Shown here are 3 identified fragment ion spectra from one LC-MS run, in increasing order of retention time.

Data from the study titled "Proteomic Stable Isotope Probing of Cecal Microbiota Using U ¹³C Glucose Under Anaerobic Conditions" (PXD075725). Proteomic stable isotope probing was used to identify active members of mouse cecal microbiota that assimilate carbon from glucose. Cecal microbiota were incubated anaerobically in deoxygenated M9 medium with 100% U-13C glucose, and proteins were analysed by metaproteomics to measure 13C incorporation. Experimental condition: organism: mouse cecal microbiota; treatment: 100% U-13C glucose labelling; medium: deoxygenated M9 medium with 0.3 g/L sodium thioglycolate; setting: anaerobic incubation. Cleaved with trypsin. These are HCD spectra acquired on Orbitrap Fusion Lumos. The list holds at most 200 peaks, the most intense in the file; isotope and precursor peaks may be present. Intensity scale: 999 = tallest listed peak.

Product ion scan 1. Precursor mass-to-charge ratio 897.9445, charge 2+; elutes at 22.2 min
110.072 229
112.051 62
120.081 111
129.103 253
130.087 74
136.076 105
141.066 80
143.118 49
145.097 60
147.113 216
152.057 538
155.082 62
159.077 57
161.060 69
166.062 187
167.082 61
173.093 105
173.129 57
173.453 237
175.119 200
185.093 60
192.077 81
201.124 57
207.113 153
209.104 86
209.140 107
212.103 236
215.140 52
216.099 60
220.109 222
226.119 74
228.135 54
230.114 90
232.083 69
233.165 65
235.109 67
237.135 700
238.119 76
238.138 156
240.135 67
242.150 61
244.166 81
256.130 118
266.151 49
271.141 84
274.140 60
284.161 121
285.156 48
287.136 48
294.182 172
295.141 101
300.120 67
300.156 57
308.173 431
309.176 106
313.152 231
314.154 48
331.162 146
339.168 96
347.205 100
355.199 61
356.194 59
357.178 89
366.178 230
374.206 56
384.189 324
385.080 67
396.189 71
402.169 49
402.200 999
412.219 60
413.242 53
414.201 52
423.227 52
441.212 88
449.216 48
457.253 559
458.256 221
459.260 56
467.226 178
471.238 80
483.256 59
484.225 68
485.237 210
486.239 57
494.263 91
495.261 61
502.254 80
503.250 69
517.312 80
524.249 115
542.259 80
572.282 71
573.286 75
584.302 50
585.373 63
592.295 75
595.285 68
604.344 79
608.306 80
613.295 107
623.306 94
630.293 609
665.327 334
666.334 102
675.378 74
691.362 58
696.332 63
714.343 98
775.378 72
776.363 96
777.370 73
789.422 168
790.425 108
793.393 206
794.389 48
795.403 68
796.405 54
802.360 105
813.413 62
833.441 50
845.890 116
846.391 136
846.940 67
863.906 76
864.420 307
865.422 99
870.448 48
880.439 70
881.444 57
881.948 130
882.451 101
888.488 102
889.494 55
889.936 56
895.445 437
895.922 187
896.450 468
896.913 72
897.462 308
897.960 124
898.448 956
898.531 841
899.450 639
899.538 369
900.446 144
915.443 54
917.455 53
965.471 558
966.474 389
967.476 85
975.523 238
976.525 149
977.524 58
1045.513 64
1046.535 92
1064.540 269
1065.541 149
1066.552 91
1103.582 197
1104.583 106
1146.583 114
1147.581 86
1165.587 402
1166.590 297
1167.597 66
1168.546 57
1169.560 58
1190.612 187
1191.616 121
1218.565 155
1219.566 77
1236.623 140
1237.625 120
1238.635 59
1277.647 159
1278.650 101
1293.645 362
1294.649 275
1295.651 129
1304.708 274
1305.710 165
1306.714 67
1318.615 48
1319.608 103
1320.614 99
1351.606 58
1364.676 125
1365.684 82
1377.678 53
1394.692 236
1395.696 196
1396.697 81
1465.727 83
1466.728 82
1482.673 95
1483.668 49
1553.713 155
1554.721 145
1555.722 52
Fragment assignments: 173.129 = a2; 175.119 = y1; 201.124 = b2; 284.161 = b3-H2O; 347.205 = y3; 517.312 = y5; 604.344 = y6; 675.378 = y7; 789.422 = y8; 790.425 = y8 isotope; 802.360 = b9-H2O; 888.488 = y9; 889.494 = y9 isotope; 975.523 = y10; 976.525 = y10 isotope; 977.524 = y10 2nd isotope; 1103.582 = y12; 1104.583 = y12 isotope; 1190.612 = y13; 1191.616 = y13 isotope; 1277.647 = y14; 1278.650 = y14 isotope; 1364.676 = y15; 1365.684 = y15 isotope
Putative IDs:
#1 LSTESSSGASVNASGITAR 0.90
Mods: none; Termini: one end was not made by the enzyme

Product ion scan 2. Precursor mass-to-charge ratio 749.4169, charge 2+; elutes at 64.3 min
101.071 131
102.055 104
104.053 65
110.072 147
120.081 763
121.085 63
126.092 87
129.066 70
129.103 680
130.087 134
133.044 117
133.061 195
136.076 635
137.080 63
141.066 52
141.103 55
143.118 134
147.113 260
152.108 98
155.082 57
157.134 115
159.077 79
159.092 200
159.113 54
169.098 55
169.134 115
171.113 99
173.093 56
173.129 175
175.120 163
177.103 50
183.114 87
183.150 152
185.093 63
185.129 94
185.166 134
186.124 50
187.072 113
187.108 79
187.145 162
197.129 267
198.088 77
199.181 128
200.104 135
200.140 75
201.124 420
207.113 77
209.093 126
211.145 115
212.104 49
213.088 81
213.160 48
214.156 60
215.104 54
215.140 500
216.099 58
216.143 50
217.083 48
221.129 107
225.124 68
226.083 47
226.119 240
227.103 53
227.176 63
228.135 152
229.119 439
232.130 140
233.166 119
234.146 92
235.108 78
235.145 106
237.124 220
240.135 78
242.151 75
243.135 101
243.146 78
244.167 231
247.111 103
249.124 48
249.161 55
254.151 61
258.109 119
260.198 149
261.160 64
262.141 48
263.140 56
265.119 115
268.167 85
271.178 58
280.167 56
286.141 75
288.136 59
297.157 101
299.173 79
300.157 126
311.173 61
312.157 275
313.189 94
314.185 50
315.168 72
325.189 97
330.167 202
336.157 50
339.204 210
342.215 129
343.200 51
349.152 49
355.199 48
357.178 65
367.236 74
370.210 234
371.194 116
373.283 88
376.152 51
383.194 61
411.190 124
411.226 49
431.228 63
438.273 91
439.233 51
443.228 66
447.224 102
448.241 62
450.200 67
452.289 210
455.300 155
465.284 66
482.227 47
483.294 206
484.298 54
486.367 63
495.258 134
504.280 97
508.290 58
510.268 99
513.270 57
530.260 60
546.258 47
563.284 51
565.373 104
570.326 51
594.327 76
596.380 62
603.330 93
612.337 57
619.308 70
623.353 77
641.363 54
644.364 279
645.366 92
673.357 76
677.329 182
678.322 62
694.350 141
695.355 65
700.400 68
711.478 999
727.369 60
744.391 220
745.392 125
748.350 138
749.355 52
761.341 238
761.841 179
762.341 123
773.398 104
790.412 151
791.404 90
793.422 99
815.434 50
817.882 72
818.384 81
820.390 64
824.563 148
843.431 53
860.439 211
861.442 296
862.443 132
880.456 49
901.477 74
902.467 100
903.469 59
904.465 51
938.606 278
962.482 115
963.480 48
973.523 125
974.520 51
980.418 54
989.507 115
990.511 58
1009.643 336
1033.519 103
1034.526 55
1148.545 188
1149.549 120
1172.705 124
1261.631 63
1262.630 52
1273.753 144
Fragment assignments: 133.061 = y1; 143.118 = a2; 171.113 = b2; 200.140 = a3; 215.104 = y2-NH3; 228.135 = b3; 232.130 = y2; 271.178 = a4; 299.173 = b4; 315.168 = y3-H2O; 342.215 = a5; 370.210 = b5; 447.224 = y5; 455.300 = a6; 465.284 = b6-H2O; 483.294 = b6; 484.298 = b6 isotope; 596.380 = b7; 727.369 = y8-NH3; 744.391 = y8; 745.392 = y8 isotope; 815.434 = y9; 902.467 = y10; 903.469 = y10 isotope; 904.465 = y10 2nd isotope
Putative IDs:
#1 GLGAAIISAPSIGGTVN 0.90
Mods: none; Termini: one end was not made by the enzyme

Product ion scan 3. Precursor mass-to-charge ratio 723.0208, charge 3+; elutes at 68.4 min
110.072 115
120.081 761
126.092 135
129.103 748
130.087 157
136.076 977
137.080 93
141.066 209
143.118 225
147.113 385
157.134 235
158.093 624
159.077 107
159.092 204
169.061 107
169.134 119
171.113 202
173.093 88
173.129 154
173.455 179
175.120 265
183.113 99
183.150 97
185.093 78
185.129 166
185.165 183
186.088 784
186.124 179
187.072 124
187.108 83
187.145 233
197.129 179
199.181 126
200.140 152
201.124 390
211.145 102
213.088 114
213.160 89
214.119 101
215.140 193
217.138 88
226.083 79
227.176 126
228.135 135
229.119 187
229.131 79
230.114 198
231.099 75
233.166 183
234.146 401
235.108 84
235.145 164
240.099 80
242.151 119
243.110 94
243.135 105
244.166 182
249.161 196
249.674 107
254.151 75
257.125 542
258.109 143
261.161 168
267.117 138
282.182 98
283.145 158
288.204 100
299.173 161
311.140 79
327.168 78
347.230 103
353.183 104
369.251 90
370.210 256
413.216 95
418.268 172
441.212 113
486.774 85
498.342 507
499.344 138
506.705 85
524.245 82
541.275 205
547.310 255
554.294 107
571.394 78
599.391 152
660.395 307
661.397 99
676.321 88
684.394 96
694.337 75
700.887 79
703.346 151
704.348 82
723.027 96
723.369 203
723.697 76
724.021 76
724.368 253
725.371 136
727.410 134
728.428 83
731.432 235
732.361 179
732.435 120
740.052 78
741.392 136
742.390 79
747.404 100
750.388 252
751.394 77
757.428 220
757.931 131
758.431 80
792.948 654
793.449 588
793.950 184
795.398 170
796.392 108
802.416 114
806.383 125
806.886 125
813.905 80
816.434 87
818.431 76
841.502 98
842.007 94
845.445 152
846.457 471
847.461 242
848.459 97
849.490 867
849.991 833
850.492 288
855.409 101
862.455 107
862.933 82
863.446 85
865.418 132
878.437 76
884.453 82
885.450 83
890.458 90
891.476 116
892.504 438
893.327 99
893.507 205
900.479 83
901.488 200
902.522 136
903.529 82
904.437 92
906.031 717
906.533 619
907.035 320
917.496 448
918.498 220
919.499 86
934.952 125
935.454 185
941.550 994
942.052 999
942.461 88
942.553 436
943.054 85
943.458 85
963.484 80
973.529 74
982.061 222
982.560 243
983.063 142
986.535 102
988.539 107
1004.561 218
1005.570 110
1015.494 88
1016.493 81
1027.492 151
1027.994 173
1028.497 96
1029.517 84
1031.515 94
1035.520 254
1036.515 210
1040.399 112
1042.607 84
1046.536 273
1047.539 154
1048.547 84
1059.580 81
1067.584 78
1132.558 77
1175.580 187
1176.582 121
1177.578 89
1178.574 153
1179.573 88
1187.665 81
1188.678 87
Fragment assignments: 129.103 = y1-H2O; 130.087 = y1-NH3; 143.118 = a2; 147.113 = y1; 171.113 = b2; 201.124 = y4-NH3++; 234.146 = y2; 299.173 = b3; 347.230 = y3; 413.216 = b4; 418.268 = y4; 524.245 = b5-NH3; 541.275 = b5; 547.310 = y5; 660.395 = y6; 661.397 = y6 isotope; 723.027 = precursor+++; 731.432 = y7; 732.435 = y7 isotope; 741.392 = b7; 742.390 = b7 isotope; 813.905 = y15++; 846.457 = y8; 847.461 = y8 isotope; 848.459 = y8 2nd isotope; 900.479 = y9-NH3; 917.496 = y9; 918.498 = y9 isotope; 919.499 = y9 2nd isotope; 934.952 = y17++; 935.454 = y17++ isotope; 1027.492 = y19++; 1027.994 = y19++ isotope; 1028.497 = y19++ 2nd isotope; 1029.517 = y10-NH3; 1046.536 = y10; 1047.539 = y10 isotope; 1048.547 = y10 2nd isotope
Putative IDs:
#1 LGQNQSITQEEADALEAISK with a sodium ion in place of a proton (+21.982 Da) (unlocalised) 0.90